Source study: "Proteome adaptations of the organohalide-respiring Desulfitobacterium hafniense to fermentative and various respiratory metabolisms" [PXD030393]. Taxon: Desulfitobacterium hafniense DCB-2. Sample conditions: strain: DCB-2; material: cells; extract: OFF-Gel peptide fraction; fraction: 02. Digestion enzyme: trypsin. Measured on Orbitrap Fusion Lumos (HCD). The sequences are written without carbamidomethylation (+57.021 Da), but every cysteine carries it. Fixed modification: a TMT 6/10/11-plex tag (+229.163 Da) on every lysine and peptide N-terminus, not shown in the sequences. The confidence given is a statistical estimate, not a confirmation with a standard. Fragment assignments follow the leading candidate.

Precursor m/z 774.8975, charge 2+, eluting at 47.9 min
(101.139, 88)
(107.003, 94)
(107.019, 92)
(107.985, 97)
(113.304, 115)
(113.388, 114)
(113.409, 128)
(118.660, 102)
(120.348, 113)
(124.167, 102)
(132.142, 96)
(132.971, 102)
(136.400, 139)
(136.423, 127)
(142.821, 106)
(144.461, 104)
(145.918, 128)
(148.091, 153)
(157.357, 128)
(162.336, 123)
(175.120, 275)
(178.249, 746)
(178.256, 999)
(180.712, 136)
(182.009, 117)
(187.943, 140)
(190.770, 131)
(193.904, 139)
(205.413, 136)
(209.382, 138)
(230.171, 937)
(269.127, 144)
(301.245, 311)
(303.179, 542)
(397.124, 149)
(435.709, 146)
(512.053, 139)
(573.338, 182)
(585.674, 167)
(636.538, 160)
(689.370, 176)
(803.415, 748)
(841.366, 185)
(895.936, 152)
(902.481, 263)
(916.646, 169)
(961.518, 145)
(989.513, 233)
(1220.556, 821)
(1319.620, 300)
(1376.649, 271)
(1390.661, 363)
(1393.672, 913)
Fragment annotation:
mz,ion
175.120,y1
230.171,cleaved tag
301.245,a1
303.179,y2
689.370,b5
803.415,b6
902.481,b7
961.518,a8
989.513,b8
1220.556,y11
Best candidate: VGSESNVSQEQR
Probability: 0.99
PTMs: only the fixed ones; Calculated mass: 1547.7743 Da; Mass error: +4.0 ppm; Share of listed intensity explained: 35%; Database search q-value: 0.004; From protein: Binding-protein-dependent transport systems inner membrane component (Dhaf_1272, B8G211); Measured neutral mass: 1547.780 Da